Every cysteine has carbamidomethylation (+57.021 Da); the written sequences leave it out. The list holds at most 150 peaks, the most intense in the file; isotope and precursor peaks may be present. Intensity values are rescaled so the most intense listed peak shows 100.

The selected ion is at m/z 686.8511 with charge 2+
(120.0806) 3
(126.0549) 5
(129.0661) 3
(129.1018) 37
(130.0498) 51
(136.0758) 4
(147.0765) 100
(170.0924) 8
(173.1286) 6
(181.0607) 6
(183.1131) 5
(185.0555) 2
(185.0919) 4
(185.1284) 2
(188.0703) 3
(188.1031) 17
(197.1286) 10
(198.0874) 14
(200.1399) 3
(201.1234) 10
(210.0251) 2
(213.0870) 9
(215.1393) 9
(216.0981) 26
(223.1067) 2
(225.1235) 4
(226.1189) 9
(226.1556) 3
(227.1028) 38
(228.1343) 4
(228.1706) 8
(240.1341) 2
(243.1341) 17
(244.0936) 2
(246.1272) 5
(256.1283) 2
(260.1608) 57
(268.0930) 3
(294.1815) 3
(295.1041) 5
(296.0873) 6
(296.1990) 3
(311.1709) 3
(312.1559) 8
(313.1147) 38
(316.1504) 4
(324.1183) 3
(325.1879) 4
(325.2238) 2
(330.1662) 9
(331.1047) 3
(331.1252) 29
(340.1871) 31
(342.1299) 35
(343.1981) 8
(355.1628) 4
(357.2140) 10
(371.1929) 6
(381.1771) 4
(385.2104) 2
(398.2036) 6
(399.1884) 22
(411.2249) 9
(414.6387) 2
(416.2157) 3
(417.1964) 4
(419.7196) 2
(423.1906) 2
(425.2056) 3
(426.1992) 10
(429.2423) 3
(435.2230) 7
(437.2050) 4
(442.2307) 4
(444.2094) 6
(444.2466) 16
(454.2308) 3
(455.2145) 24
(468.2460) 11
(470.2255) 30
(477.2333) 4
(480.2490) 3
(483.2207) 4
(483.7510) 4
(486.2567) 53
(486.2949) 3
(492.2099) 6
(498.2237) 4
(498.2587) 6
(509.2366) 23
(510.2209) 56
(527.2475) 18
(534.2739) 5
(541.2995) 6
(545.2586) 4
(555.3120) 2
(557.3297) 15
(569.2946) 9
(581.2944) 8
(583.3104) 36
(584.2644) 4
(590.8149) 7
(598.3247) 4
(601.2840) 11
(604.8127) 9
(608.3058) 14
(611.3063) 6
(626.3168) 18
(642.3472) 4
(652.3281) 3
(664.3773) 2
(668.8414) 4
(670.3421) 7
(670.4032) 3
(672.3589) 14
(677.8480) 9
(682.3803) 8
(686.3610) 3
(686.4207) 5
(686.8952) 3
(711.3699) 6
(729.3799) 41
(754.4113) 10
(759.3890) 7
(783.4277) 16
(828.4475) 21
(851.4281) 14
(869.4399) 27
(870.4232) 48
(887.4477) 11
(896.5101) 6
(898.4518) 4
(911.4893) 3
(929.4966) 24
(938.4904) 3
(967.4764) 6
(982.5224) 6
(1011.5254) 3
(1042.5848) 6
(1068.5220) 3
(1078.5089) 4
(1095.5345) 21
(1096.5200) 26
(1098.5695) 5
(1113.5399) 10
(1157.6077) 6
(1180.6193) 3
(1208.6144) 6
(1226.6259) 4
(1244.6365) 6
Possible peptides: {"QSDLTVKDPELQ": "99%"}
Mods: none | Formula: C58H97N15O23 | Monoisotopic mass: 1371.6882 Da | Error: -0.4 ppm | Protein: Peptidase M24 domain-containing protein (CELE_W08E12.7, Q9N5B3) | Protein positions: 355-366 | Protein's organism: Caenorhabditis elegans | Cleavage: one end was not made by the enzyme | Stretches of unproven order: P9-E10
Assignments: 147.0765: y1, 260.1608: y2, 486.2567: y4, 601.2840: y5, 729.3799: y6, 828.4475: y7, 929.4966: y8, 1042.5848: y9, 1157.6077: y10, 1244.6365: y11, 216.0981: b2, 331.1252: b3, 444.2094: b4, 545.2586: b5, 887.4477: b8, 1113.5399: b10, 1226.6259: b11, 129.0661: y1-H2O, 130.0498: y1-NH3, 243.1341: y2-NH3, 371.1929: y3-H2O, 468.2460: y4-H2O, 711.3699: y6-H2O, 911.4893: y8-H2O, 198.0874: b2-H2O, 313.1147: b3-H2O, 426.1992: b4-H2O, 527.2475: b5-H2O, 626.3168: b6-H2O, 754.4113: b7-H2O, 869.4399: b8-H2O, 870.4232: b8-NH3, 435.2230: b8-H2O++, 967.4764: b9-NH3, 483.7510: b9-H2O++, 1095.5345: b10-H2O, 1096.5200: b10-NH3, 1208.6144: b11-H2O, 604.8127: b11-H2O++, 188.1031: a2, 416.2157: a4, 677.8480: parent-H2O++, 173.1286: internal TV-CO, 183.1131: internal TV-H2O, 185.0919: internal DP-CO, 197.1286: internal LT-H2O, 201.1234: internal TV, 213.0870: internal DP, 215.1393: internal LT, 227.1028: internal PE, 228.1706: internal VK, 312.1559: internal DLT-H2O, 316.1504: internal SDL, 324.1183: internal DPE-H2O, 330.1662: internal DLT, 340.1871: internal PEL, 342.1299: internal DPE, 343.1981: internal VKD, 417.1964: internal SDLT, 444.2466: internal TVKD, 455.2145: internal DPEL, 470.2255: internal KDPE

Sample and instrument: Sample species: Caenorhabditis elegans. Experimental condition: strain: syp-4::ha(ie29); gfp::cosa-1(meIs8); genotype: HA-tagged SYP-4, GFP-tagged COSA-1; material: meiotic nuclei from germline; time: young adult (48 hours after L1); medium: peptone-enriched nematode growth medium with E. coli OP50; treatment: bait: anti-HA antibody (SYP-4::HA); extract: anti-HA immunoprecipitation, in-gel digestion. The proteins had been digested by chymotrypsin.